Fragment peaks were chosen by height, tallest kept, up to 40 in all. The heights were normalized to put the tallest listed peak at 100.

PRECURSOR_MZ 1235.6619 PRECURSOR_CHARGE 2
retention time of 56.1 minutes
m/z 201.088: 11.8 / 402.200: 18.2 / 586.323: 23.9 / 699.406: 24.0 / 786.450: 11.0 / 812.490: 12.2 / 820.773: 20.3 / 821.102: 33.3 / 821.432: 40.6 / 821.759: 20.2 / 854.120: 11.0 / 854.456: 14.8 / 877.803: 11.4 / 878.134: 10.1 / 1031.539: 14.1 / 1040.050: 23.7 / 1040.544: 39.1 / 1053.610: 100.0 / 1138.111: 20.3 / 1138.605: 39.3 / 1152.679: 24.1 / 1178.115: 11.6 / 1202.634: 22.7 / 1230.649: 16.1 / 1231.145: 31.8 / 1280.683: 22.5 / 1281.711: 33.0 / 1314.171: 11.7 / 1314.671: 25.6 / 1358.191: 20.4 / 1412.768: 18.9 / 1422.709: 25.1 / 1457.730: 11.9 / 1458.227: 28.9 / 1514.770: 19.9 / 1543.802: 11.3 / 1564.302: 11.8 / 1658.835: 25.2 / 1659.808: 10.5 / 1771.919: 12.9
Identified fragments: 402.200 -> b4 | 586.323 -> b6 | 699.406 -> b7 | 786.450 -> y6 | 812.490 -> b8 | 1040.544 -> b10-H2O | 1053.610 -> y9 | 1152.679 -> y10 | 1281.711 -> y11 | 1412.768 -> y12 | 1514.770 -> b14 | 1543.802 -> y13 | 1658.835 -> y14 | 1771.919 -> y15
Candidate sequences: {"SSNIIALIDMMEVPAVQLQEIR": "confident"}
Molecular formula: C107H184N28O34S2 | Monoisotopic mass: 2469.2971 Da | Precursor mass error: +4.9 ppm | Bonds covered: 11 of 21 | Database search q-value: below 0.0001 | From protein: Large ribosomal subunit protein uL10 (rpl10, Q6M0L1) | Residues: 27-48 | Species: Methanococcus maripaludis

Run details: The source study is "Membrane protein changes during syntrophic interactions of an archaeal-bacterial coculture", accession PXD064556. Species in the dataset: Nitratidesulfovibrio vulgaris str. Hildenborough and Methanococcus maripaludis S2. Sample details: material: whole cells; medium: CCMA medium, anaerobic, 37 °C; time: stationary phase. The proteins were cleaved with trypsin. Acquisition details: instrument Orbitrap Exploris 480, fragmentation HCD.